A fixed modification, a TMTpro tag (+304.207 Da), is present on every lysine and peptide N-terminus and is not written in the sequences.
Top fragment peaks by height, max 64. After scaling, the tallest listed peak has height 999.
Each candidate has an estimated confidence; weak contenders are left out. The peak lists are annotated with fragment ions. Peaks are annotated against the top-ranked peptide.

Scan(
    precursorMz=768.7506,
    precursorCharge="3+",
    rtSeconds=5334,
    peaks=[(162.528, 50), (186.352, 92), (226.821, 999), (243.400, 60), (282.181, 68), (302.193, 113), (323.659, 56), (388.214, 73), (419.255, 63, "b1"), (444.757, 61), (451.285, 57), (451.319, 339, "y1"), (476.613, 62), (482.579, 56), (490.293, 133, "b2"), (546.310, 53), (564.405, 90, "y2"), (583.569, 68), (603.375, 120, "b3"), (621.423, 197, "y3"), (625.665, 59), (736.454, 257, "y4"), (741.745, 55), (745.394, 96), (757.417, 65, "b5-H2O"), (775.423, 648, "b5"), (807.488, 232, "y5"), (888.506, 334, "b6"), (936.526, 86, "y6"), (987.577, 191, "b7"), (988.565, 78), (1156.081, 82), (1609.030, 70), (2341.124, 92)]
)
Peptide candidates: {"NAIGDIVSM[Oxidation]FEAN[Deamidated]GLK": "99%"}
PTMs: oxidation on M9 and deamidation on N13; Theoretical neutral mass: 2303.2328 Da; Precursor mass error: -1.2 ppm; Source protein: Nucleoside diphosphate kinase (ndk, Q6MGU4); Residues: 18-33; Species: Bdellovibrio bacteriovorus

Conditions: The peptides result from digestion with trypsin. For these measurements the instrument was Orbitrap Fusion Lumos.